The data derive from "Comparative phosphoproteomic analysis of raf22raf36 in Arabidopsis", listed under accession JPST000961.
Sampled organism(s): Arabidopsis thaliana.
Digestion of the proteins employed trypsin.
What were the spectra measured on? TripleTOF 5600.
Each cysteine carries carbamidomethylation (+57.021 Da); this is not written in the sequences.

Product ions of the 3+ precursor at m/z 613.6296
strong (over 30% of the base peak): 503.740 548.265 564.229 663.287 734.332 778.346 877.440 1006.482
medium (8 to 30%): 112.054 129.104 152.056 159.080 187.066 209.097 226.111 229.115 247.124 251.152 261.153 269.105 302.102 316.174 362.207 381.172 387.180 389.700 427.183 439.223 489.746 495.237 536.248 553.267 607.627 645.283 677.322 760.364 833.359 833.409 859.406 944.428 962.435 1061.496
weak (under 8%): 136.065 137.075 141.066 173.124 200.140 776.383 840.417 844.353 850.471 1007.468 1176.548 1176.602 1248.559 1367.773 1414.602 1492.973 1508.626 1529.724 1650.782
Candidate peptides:
1) GTMHHLTVEVADGETNK	0.99
Theoretical neutral mass: 1837.8629 Da
Precursor mass error: +2.2 ppm
Backbone bonds with an ion: 11 of 16
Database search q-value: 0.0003
Peptide ends: one end was not made by the enzyme
Peak labels:
- y1-H2O, 129.104
- b2-H2O, 141.066
- int HL, 251.152
- y2, 261.153
- int MH, 269.105
- y3, 362.207
- b4, 427.183
- b8^2, 439.223
- b9^2, 503.740
- y5, 548.265
- b10^2, 553.267
- b5, 564.229
- prec-H2O^3, 607.627
- y6-H2O, 645.283
- y6, 663.287
- b6, 677.322
- y7, 734.332
- b7-H2O, 760.364
- y8, 833.409
- b8, 877.440
- y9-H2O, 944.428
- y9, 962.435
- b9, 1006.482
- y10, 1061.496
- b11, 1176.602